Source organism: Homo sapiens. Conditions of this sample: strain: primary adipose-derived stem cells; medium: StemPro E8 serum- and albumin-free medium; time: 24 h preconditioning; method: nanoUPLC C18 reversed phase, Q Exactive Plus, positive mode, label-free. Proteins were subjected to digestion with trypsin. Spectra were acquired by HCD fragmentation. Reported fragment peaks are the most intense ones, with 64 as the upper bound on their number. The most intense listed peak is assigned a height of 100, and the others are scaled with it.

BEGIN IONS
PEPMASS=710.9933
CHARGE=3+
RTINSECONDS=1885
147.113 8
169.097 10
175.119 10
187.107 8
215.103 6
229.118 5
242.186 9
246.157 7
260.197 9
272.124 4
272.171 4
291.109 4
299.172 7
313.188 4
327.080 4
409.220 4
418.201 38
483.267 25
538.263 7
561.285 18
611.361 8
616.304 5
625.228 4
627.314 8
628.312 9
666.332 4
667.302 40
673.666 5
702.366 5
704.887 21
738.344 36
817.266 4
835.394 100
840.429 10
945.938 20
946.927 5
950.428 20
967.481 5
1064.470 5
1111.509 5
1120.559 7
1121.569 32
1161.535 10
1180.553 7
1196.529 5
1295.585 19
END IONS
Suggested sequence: VDQALHTQTDADPAEEYAR selected as M+1, probability 90%
Explained intensity: 54%; Backbone bonds with an ion: 9 of 18; Protein match: Thimet oligopeptidase (THOP1, P52888); Taxon: Homo sapiens; Neutral mass: 2129.958 Da (M+1 peak)
Fragment annotation:
175.12  y1
246.16  y2
409.22  y3
538.26  y4
667.30  y5
738.34  y6
835.39  y7
418.20  y7^2+
950.43  y8
215.10  b2
1180.55  b11
1295.59  b12
187.11  a2
169.10  int PA
313.19  int QAL